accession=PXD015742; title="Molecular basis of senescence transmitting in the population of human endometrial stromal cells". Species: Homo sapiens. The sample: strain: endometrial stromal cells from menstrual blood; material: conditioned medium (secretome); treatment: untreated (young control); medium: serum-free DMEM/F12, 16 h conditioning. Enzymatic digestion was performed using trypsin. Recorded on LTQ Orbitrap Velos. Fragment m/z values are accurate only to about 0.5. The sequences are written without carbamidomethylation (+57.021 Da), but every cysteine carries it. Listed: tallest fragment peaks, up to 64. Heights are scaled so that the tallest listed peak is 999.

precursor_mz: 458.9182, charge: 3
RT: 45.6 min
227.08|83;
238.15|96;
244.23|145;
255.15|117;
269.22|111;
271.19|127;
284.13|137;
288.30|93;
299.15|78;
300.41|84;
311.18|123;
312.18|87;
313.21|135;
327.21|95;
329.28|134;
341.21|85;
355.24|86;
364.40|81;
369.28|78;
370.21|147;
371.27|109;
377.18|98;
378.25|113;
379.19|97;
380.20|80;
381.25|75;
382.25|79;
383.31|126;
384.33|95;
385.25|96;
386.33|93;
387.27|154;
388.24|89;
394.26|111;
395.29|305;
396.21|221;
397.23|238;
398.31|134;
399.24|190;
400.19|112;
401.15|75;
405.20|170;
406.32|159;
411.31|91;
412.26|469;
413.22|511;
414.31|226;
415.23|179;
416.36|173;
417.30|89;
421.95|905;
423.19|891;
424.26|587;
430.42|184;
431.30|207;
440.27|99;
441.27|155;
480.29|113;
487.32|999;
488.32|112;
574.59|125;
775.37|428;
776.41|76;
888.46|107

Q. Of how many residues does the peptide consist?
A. Number of residues: 12.

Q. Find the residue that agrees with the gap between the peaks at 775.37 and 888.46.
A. The residue matching the gap of 113.09 is leucine or isoleucine (L/I), residue mass 113.08.

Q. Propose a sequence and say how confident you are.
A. QDIVFDGIAQIR
Match probability: 0.99

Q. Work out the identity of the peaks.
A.
ion	m/z
b2-NH3	227.08
b2 or y4++	244.23
y2	288.30
y6++ or a3	329.28
b9++	480.29
y4	487.32
y4 isotope	488.32
b7	775.37
b7 isotope	776.41
b8	888.46

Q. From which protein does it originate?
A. 72 kDa type IV collagenase (MMP2, P08253), residues 471 to 482.

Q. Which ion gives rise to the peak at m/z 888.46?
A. It is b8 at m/z 888.46: the first 8 residues (QDIVFDGI), charge 1+.